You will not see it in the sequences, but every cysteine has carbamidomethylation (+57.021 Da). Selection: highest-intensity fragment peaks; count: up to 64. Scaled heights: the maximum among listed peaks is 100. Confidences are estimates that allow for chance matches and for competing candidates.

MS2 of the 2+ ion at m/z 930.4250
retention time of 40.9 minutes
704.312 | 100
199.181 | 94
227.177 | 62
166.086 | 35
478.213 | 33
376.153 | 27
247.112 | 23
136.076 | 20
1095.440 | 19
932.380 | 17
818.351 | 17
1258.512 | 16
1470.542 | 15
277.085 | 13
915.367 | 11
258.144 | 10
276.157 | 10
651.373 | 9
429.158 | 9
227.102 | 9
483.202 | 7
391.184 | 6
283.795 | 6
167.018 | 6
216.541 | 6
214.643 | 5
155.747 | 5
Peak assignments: imm(Y) 136.076, a2 199.181, int. PE 227.102, b2 227.177, int. VM[Oxidation] 247.112, y2-H2O 258.144, y2 276.157, int. M[Oxidation]E 277.085, int. VM[Oxidation]E 376.153, y3 391.184, int. PESD 429.158, y4 478.213, y6 704.312, y7 818.351, y8-NH3 915.367, y8 932.380, y9 1095.440, y10 1258.512
Top candidate: LIVM[Oxidation]EYYNNPESDEK (confidence 0.99)
Mods: oxidation on M4
Calculated monoisotopic mass: 1858.8295 Da
Error: +3.2 ppm
Matched intensity: 84%
Cleavages seen: 9 of 14
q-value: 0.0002
Source protein: Probable cytosol aminopeptidase (pepA, S5ZYP5)
Measured neutral mass: 1858.835 Da

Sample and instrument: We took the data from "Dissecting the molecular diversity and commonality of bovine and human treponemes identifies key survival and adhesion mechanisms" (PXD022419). Sample conditions: organism: Treponema pedis; material: cell pellet. Protease: trypsin. Measurements were performed with Q Exactive as the instrument.